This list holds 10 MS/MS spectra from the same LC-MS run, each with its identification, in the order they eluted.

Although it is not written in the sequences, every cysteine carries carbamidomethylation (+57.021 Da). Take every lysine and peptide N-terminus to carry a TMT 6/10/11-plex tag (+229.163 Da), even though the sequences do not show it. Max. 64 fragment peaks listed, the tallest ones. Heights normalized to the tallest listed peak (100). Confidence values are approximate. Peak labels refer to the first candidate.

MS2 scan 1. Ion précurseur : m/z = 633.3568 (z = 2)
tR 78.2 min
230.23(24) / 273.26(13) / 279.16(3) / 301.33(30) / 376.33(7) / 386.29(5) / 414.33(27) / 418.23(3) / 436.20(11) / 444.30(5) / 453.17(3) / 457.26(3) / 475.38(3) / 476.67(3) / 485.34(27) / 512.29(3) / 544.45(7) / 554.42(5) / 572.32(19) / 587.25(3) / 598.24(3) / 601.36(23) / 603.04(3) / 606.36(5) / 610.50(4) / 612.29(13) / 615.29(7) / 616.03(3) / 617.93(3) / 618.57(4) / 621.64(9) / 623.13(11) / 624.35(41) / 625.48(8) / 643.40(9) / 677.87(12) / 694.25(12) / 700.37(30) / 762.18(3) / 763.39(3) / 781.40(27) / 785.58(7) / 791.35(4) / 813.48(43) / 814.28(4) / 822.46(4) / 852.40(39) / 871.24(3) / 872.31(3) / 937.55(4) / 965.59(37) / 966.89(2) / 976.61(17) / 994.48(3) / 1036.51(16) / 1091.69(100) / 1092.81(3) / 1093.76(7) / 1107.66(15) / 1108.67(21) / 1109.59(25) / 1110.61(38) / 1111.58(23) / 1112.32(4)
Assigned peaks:
| m/z | ion |
|---|---|
| 453.17 | y3 +YDR |
| 694.25 | y6 +AGL |
| 781.40 | y7 +S |
| 852.40 | y8 +A |
| 965.59 | y9 +L |
| 301.33 | b1 +A |
| 414.33 | b2 +L |
| 485.34 | b3 +A |
| 572.32 | b4 +S |
| 643.40 | b5 +A |
| 700.37 | b6 +G |
| 813.48 | b7 +L |
| 976.61 | b8 +Y |
| 1091.69 | b9 +D |
| 436.20 | y3-NH3 |
| 606.36 | y5-NH3 |
| 554.42 | b4-H2O |
| 273.26 | a1 |
| 386.29 | a2 |
| 457.26 | a3 |
| 544.45 | a4 |
| 785.58 | a7 |
| 624.35 | prec-H2O²⁺ |
| 1092.81 | b9+i |
What it could be: {"ALASAGLYDR": 0.99}

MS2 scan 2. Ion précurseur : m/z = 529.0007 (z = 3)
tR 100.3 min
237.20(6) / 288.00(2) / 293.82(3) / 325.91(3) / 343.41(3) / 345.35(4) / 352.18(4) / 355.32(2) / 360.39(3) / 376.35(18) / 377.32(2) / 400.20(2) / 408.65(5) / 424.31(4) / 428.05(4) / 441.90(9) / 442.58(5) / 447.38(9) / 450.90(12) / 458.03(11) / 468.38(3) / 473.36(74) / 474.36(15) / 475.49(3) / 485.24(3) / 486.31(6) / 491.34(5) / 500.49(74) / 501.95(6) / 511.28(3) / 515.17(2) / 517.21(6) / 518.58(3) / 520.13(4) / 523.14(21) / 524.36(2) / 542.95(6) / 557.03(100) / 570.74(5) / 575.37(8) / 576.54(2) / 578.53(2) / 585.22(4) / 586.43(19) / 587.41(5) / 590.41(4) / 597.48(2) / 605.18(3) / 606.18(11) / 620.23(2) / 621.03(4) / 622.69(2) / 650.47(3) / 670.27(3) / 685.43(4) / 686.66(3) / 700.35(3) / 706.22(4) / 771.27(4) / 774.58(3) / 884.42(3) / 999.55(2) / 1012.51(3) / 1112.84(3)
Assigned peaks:
| m/z | ion |
|---|---|
| 376.35 | y1 +K |
| 473.36 | y2 +P |
| 586.43 | y3 +L |
| 685.43 | y4 +V |
| 468.38 | y6²⁺ +SY |
| 424.31 | b2 +GH |
| 650.47 | b4 +IL |
| 450.90 | b6²⁺ +SY |
| 999.55 | b7 +V |
| 500.49 | b7²⁺ |
| 1112.84 | b8 +L |
| 557.03 | b8²⁺ |
| 441.90 | b6-H2O²⁺ |
| 523.14 | prec-H2O³⁺ |
| 377.32 | y1+i |
| 474.36 | y2+i |
| 587.41 | y3+i |
What it could be: {"GHILSYVLPK": 0.99}

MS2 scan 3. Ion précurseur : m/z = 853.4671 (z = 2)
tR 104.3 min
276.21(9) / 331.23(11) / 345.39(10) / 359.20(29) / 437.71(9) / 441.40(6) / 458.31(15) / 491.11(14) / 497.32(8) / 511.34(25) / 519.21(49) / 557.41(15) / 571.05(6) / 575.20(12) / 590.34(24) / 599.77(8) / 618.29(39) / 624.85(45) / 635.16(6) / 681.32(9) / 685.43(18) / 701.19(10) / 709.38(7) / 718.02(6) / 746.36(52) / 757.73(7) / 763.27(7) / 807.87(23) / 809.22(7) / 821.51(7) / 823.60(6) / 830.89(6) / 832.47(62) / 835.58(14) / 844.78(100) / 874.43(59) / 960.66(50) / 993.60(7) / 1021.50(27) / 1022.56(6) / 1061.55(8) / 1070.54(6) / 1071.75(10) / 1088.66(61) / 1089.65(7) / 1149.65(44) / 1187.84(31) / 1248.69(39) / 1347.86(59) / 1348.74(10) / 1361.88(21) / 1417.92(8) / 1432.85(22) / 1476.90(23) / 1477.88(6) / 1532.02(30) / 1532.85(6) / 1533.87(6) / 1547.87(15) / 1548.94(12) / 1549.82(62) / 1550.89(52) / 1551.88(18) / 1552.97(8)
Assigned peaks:
| m/z | ion |
|---|---|
| 345.39 | y3 +AVR |
| 458.31 | y4 +L |
| 557.41 | y5 +V |
| 685.43 | y6 +Q |
| 832.47 | y7 +F |
| 960.66 | y8 +Q |
| 1088.66 | y9 +Q |
| 1187.84 | y10 +V |
| 1347.86 | y11 +C |
| 359.20 | b1 +E |
| 519.21 | b2 +C |
| 618.29 | b3 +V |
| 746.36 | b4 +Q |
| 874.43 | b5 +Q |
| 1021.50 | b6 +F |
| 1149.65 | b7 +Q |
| 1248.69 | b8 +V |
| 1361.88 | b9 +L |
| 1432.85 | b10 +A |
| 1532.02 | b11 +V |
| 441.40 | y4-NH3 |
| 1070.54 | y9-H2O |
| 1071.75 | y9-NH3 |
| 331.23 | a1 |
| 491.11 | a2 |
| 590.34 | a3 |
| 993.60 | a6 |
| 844.78 | prec-H2O²⁺ |
| 1022.56 | b6+i |
| 1089.65 | y9+i |
| 1348.74 | y11+i |
| 1532.85 | b11+i |
What it could be: {"ECVQQFQVLAVR": 0.99}

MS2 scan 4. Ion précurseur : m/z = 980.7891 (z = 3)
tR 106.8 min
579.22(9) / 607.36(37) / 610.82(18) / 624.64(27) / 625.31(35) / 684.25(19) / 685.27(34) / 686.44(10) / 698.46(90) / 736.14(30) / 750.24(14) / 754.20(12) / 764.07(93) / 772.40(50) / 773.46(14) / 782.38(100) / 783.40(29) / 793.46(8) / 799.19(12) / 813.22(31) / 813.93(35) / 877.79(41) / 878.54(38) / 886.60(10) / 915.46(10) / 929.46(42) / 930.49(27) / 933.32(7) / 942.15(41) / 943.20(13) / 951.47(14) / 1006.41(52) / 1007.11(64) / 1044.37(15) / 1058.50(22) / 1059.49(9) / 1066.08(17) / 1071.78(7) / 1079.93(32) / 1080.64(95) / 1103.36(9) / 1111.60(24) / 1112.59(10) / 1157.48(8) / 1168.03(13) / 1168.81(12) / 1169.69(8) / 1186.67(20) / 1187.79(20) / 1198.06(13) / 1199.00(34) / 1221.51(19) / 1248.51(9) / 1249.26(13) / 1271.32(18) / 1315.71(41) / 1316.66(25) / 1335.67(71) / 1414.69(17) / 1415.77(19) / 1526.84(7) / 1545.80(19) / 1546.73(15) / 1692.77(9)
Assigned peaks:
| m/z | ion |
|---|---|
| 685.27 | y6 |
| 782.38 | y7 +P |
| 929.46 | y8 +F |
| 1058.50 | y9 +E |
| 1186.67 | y10 +Q |
| 1315.71 | y11 +E |
| 1414.69 | y12 +V |
| 1545.80 | y13 +M |
| 1692.77 | y14 +F |
| 915.46 | y15²⁺ +H |
| 610.82 | y15³⁺ |
| 1103.36 | y18²⁺ +SQC |
| 607.36 | b3 +YVD |
| 951.47 | b6 +ESQ |
| 1111.60 | b7 +C |
| 1248.51 | b8 +H |
| 624.64 | b8²⁺ |
| 698.46 | b9²⁺ +F |
| 1526.84 | b10 +M |
| 764.07 | b10²⁺ |
| 813.22 | b11²⁺ +V |
| 877.79 | b12²⁺ +E |
| 942.15 | b13²⁺ +Q |
| 1006.41 | b14²⁺ +E |
| 1079.93 | b15²⁺ +F |
| 1157.48 | b17²⁺ +PG |
| 1221.51 | b18²⁺ +Q |
| 1071.78 | b15-NH3²⁺ |
| 579.22 | a3 |
| 686.44 | y6+i |
| 783.40 | y7+i |
| 930.49 | y8+i |
| 1112.59 | b7+i |
| 1316.66 | y11+i |
| 1546.73 | y13+i |
What it could be: {"YVDESQCHFMVEQEFPGQVEPR": 0.99}

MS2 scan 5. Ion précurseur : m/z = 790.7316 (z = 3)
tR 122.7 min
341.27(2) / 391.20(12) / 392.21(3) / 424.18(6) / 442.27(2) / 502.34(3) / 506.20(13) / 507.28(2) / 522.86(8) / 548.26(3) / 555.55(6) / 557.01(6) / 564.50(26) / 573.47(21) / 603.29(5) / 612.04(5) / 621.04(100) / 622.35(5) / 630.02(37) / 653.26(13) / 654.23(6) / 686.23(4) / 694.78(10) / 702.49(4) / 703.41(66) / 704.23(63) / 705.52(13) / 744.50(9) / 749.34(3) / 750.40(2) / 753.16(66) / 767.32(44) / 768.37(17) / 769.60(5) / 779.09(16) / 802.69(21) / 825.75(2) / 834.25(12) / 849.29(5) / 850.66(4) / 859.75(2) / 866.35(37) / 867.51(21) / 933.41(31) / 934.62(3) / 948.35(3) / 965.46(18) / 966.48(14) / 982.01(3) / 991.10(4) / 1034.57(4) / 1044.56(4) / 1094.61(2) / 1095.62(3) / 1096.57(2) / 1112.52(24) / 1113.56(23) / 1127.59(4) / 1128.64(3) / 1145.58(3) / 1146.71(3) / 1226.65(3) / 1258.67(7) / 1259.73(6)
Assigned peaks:
| m/z | ion |
|---|---|
| 391.20 | y3 +SER |
| 506.20 | y4 +D |
| 653.26 | y5 +F |
| 767.32 | y6 +N |
| 866.35 | y7 +V |
| 965.46 | y8 +V |
| 1112.52 | y9 +F |
| 834.25 | y14²⁺ |
| 502.34 | b3 +SAN |
| 603.29 | b4 +T |
| 1044.56 | b8 |
| 1145.58 | b9 +T |
| 573.47 | b9²⁺ |
| 1258.67 | b10 +L |
| 630.02 | b10²⁺ |
| 703.41 | b11²⁺ +F |
| 753.16 | b12²⁺ +V |
| 802.69 | b13²⁺ +V |
| 933.41 | b15²⁺ +NF |
| 749.34 | y6-H2O |
| 564.50 | b9-H2O²⁺ |
| 621.04 | b10-H2O²⁺ |
| 392.21 | y3+i |
| 507.28 | y4+i |
| 654.23 | y5+i |
| 768.37 | y6+i |
| 867.51 | y7+i |
| 966.48 | y8+i |
| 1259.73 | b10+i |
What it could be: {"SANTTPNETLFVVNFDSER": 0.99}

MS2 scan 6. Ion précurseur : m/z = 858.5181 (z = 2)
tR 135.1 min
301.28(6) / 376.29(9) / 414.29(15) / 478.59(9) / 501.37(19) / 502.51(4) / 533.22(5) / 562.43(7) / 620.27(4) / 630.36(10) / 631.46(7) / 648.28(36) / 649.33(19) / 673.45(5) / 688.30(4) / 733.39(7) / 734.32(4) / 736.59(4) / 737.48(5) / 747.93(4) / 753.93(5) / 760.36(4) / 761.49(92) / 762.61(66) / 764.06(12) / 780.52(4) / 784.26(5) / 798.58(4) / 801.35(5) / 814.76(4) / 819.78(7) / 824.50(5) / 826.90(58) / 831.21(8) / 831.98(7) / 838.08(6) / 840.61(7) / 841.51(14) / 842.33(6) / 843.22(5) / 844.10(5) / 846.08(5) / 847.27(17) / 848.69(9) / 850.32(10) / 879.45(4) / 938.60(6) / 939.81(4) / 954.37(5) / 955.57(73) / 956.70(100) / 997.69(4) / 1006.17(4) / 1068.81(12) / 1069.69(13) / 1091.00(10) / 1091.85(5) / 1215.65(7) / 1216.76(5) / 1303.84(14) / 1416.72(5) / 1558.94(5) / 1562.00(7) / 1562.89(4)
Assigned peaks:
| m/z | ion |
|---|---|
| 376.29 | y1 +K |
| 562.43 | y2 +W |
| 955.57 | y6 |
| 478.59 | y6²⁺ |
| 1068.81 | y7 +L |
| 1215.65 | y8 +F |
| 301.28 | b1 +A |
| 414.29 | b2 +L |
| 501.37 | b3 +S |
| 648.28 | b4 +F |
| 673.45 | y3-NH3 |
| 841.51 | y5-NH3 |
| 630.36 | b4-H2O |
| 840.61 | b6-H2O |
| 761.49 | y4 or b5 |
| 850.32 | prec-NH3²⁺ |
| 502.51 | b3+i |
| 649.33 | b4+i |
| 842.33 | y5-NH3+i |
| 1216.76 | y8+i |
What it could be: {"ALSFLPPAQWK": 0.99}

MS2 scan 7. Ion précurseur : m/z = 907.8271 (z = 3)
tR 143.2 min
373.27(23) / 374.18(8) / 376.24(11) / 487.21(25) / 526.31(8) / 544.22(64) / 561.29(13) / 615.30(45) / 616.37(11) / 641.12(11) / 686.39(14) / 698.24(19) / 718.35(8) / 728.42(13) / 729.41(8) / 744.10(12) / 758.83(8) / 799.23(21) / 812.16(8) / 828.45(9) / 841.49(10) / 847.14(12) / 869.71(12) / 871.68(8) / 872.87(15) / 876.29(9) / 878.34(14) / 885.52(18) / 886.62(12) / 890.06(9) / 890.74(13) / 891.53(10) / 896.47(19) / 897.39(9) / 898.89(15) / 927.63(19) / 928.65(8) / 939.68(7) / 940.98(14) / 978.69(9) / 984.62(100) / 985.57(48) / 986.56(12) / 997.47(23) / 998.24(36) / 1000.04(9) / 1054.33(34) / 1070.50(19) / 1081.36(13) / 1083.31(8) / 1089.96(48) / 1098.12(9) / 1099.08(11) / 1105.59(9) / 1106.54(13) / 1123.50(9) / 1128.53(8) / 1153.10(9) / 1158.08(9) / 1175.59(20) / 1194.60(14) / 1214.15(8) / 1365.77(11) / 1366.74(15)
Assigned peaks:
| m/z | ion |
|---|---|
| 373.27 | y3 +PTR |
| 487.21 | y4 +N |
| 544.22 | y5 +G |
| 615.30 | y6 +A |
| 728.42 | y7 +L |
| 927.63 | y9 +QA |
| 869.71 | y17²⁺ |
| 686.39 | b4 |
| 885.52 | b6 +QA |
| 984.62 | b7 +V |
| 841.49 | b14²⁺ |
| 997.47 | b17²⁺ +IQA |
| 1054.33 | b18²⁺ +L |
| 1089.96 | b19²⁺ +A |
| 1175.59 | b21²⁺ +GN |
| 526.31 | y5-H2O |
| 1194.60 | y12-H2O |
| 374.18 | y3+i |
| 616.37 | y6+i |
| 729.41 | y7+i |
| 886.62 | b6+i |
| 928.65 | y9+i |
| 985.57 | b7+i |
What it could be: {"ETLLQAVPVEEADGIQALAGNPTR": 0.90}

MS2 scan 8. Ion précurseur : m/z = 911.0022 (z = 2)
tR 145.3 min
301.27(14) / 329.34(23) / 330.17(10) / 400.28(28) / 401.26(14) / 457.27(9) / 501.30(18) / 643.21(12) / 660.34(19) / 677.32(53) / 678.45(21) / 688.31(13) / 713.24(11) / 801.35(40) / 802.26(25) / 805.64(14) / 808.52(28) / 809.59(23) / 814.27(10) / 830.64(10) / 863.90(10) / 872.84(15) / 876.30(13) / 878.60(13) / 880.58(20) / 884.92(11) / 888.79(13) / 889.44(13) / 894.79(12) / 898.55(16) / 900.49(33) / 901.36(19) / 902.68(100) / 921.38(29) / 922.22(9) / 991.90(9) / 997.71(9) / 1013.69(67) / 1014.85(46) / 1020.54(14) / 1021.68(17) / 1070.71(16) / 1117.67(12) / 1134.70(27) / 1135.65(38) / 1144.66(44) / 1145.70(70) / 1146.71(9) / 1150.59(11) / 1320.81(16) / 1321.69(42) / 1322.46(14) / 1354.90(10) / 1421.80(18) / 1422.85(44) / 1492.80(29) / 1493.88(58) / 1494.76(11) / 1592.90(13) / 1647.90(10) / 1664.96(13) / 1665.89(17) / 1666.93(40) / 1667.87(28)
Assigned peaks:
| m/z | ion |
|---|---|
| 677.32 | y5 |
| 808.52 | y6 +M |
| 921.38 | y7 +L |
| 1020.54 | y8 +V |
| 1134.70 | y9 +N |
| 1320.81 | y10 +W |
| 1421.80 | y11 +T |
| 1492.80 | y12 +A |
| 329.34 | b1 +V |
| 400.28 | b2 +A |
| 501.30 | b3 +T |
| 801.35 | b5 +WN |
| 900.49 | b6 +V |
| 1013.69 | b7 +L |
| 1144.66 | b8 +M |
| 1354.90 | b10 +PL |
| 660.34 | y5-NH3 |
| 1117.67 | y9-NH3 |
| 301.27 | a1 |
| 678.45 | y5+i |
| 802.26 | b5+i |
| 901.36 | b6+i |
| 922.22 | y7+i |
| 1014.85 | b7+i |
What it could be: {"VATWNVLMPLYER": 0.99}

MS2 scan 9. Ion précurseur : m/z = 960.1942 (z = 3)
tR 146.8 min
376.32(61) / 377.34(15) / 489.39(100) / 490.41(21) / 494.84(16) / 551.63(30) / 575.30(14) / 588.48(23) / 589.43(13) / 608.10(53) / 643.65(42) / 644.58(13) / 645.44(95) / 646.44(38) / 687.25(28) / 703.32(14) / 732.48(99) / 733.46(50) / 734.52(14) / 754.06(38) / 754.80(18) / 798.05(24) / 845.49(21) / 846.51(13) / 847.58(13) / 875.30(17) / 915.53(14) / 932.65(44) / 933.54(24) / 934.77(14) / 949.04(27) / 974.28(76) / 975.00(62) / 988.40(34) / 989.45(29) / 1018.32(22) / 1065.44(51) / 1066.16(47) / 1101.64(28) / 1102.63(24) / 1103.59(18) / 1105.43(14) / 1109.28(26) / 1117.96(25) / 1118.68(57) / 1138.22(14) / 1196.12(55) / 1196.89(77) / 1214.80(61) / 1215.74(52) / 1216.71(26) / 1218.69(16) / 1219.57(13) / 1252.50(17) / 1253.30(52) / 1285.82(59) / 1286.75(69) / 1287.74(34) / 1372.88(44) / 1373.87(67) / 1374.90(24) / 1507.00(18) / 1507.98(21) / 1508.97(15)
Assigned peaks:
| m/z | ion |
|---|---|
| 376.32 | y1 +K |
| 489.39 | y2 +L |
| 588.48 | y3 +V |
| 645.44 | y4 +G |
| 732.48 | y5 +S |
| 845.49 | y6 +I |
| 932.65 | y7 +S |
| 1507.00 | y12 |
| 754.06 | y12²⁺ |
| 703.32 | b4 |
| 875.30 | b6 +DG |
| 988.40 | b7 +I |
| 494.84 | b7²⁺ |
| 1101.64 | b8 +L |
| 1214.80 | b9 +I |
| 1285.82 | b10 +A |
| 1372.88 | b11 +S |
| 687.25 | b11²⁺ |
| 974.28 | b16²⁺ |
| 1252.50 | b22²⁺ |
| 915.53 | y7-NH3 |
| 377.34 | y1+i |
| 490.41 | y2+i |
| 646.44 | y4+i |
| 733.46 | y5+i |
| 846.51 | y6+i |
| 933.54 | y7+i |
| 1102.63 | b8+i |
| 1215.74 | b9+i |
What it could be: {"LAECDGILIASPEYNASISGVLK": 0.99}

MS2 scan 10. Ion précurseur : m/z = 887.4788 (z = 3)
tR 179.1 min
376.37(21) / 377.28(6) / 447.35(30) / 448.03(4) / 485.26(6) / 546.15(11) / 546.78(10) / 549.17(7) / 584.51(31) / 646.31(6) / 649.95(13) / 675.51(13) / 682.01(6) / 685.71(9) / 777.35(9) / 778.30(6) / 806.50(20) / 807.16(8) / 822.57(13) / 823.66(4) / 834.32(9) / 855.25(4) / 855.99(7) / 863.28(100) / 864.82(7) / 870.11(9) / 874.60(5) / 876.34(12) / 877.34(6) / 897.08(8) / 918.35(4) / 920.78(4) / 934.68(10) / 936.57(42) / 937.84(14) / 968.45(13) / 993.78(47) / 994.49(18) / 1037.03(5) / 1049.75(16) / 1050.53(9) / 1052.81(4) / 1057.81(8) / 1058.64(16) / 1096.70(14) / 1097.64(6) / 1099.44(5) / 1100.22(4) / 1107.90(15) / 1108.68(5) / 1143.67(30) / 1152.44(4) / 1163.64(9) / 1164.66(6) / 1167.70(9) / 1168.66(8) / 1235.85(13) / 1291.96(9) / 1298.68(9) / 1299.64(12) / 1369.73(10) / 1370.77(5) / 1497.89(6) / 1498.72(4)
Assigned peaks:
| m/z | ion |
|---|---|
| 376.37 | y1 +K |
| 447.35 | y2 +A |
| 675.51 | y4 +EV |
| 822.57 | y5 +F |
| 936.57 | y6 +N |
| 1049.75 | y7 +I |
| 1163.64 | y8 +N |
| 646.31 | y9²⁺ +Q |
| 682.01 | y10²⁺ +A |
| 1096.70 | b7 |
| 1167.70 | b8 +A |
| 584.51 | b8²⁺ |
| 1298.68 | b9 +M |
| 649.95 | b9²⁺ |
| 1369.73 | b10 +A |
| 685.71 | b10²⁺ |
| 1497.89 | b11 +Q |
| 806.50 | b12²⁺ +N |
| 863.28 | b13²⁺ +I |
| 993.78 | b15²⁺ +NF |
| 1107.90 | b17²⁺ +EV |
| 823.66 | y5+i |
| 1097.64 | b7+i |
| 1164.66 | y8+i |
| 1168.66 | b8+i |
| 1370.77 | b10+i |
| 1498.72 | b11+i |
What it could be: {"FYDSLLQAMAQNINFEVAK": 0.99}

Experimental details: The sample originates from Paratrimastix pyriformis. Cleavage enzyme: trypsin. Instrument and fragmentation method: Orbitrap Fusion, CID. Fragments were measured at unit resolution, so match them within 0.5 m/z.